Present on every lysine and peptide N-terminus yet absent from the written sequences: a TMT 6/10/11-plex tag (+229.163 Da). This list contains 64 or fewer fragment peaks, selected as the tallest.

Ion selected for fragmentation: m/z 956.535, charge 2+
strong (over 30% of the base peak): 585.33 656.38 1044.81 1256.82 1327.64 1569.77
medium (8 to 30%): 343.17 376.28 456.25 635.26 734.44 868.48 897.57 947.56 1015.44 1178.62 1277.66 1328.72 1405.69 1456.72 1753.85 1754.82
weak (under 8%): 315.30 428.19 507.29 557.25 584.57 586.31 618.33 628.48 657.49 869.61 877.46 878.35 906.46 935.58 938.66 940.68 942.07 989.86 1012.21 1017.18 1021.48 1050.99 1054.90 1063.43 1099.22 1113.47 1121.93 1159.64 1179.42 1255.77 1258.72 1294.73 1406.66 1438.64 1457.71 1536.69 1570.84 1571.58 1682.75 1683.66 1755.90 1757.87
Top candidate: ILEAPDFYVQMK (high)
Elemental formula: C84[13C]8H144N16[15N]2O23S; Share of listed intensity explained: 79%; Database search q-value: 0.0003
Annotated peaks:
315.30	a1
343.17	b1
376.28	y1
428.19	a2
456.25	b2
507.29	y2
557.25	a3
585.33	b3
586.31	b3 M+1
618.33	y3-NH3
628.48	a4
635.26	y3
656.38	b4
657.49	b4 M+1
734.44	y4
868.48	b6
869.61	b6 M+1
897.57	y5
947.56	p-H2O++
1015.44	b7
1159.64	y7
1178.62	b8
1179.42	b8 M+1
1256.82	y8
1277.66	b9
1327.64	y9
1328.72	y9 M+1
1405.69	b10
1406.66	b10 M+1
1438.64	y10-H2O
1456.72	y10
1457.71	y10 M+1
1536.69	b11
1569.77	y11
1570.84	y11 M+1

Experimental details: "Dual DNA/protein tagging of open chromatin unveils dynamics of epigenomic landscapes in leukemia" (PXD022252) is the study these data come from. In terms of species, the sample is from Homo sapiens. Experimental condition: material: nuclear lysate; extract: streptavidin enrichment of biotin-tagged chromatin proteins. Enzyme used for proteolysis: trypsin. MS instrument: LTQ Orbitrap | fragmentation: CID. Fragment tolerance: 0.5 m/z.